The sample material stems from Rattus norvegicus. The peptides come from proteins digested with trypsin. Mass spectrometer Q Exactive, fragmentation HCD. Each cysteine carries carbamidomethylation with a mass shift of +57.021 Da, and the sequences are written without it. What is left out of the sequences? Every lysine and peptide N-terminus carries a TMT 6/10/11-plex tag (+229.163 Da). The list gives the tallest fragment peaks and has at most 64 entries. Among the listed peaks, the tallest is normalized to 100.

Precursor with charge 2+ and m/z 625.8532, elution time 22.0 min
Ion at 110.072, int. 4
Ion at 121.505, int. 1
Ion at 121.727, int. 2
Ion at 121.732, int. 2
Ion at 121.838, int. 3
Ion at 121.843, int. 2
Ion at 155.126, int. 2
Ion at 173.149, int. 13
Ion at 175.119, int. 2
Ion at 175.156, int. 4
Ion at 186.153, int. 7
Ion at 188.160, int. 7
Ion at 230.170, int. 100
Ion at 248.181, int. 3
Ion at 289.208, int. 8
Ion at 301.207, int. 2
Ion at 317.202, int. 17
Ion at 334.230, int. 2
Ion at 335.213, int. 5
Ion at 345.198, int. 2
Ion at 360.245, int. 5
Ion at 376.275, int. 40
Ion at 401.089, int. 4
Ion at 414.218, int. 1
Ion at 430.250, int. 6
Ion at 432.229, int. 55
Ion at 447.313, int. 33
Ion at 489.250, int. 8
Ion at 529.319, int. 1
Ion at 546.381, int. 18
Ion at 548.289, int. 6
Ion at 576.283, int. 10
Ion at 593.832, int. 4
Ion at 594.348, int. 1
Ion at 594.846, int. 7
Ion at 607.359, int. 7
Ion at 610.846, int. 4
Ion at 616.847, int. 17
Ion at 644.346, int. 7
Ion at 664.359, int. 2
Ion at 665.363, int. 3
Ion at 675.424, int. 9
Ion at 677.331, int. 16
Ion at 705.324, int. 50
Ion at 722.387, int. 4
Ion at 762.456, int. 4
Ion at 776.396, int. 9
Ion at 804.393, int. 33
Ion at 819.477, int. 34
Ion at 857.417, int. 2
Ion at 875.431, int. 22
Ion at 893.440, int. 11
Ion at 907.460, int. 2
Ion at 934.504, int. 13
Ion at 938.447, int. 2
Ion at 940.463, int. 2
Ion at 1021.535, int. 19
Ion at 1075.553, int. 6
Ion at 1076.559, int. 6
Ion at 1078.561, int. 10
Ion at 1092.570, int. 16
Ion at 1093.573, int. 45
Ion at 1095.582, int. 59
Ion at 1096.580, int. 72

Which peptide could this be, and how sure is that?
SDGSEVAK
Posterior probability: 0.99

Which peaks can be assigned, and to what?
cleaved tag: 230.170
a1: 289.208
b1: 317.202
y1: 376.275
b2-H2O: 414.218
b2: 432.229
y2: 447.313
b3: 489.250
y3: 546.381
a4: 548.289
b4: 576.283
prec-H2O++: 616.847
y4: 675.424
a5: 677.331
b5: 705.324
y5: 762.456
a6: 776.396
b6: 804.393
y6: 819.477
b7-H2O: 857.417
b7: 875.431
y7: 934.504

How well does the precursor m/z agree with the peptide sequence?
That is an error of -0.1 ppm, since the calculated m/z is 625.8533.

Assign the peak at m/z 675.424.
That's y4 at m/z 675.424, in other words the last 4 residues (EVAK), charge 1+.